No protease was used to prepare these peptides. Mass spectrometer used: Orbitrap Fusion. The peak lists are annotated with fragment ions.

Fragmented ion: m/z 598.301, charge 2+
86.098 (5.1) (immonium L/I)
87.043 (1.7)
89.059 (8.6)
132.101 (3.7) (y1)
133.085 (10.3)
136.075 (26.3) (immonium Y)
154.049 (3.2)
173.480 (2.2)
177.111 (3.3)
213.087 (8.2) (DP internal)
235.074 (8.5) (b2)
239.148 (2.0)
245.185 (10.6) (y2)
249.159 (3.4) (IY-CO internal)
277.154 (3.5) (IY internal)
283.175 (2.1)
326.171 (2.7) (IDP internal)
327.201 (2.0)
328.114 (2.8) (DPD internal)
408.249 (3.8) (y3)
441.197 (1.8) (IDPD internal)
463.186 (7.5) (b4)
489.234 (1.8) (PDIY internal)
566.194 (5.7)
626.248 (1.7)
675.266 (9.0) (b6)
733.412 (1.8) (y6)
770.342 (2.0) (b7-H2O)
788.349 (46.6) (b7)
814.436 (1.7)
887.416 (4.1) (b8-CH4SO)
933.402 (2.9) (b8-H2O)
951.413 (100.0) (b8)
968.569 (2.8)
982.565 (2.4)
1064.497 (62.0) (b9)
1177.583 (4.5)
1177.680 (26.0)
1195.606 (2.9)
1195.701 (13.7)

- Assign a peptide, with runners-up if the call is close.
  1) SM[+15.9949]IDPDIYLL, near certain, 99%

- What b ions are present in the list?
  b2, b4, b6, b7, b8 and b9.

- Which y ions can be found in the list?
  y1, y2, y3 and y6.

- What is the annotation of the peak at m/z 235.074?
  Peak m/z 235.074 -> b2: the first 2 residues (SM), charge 1+.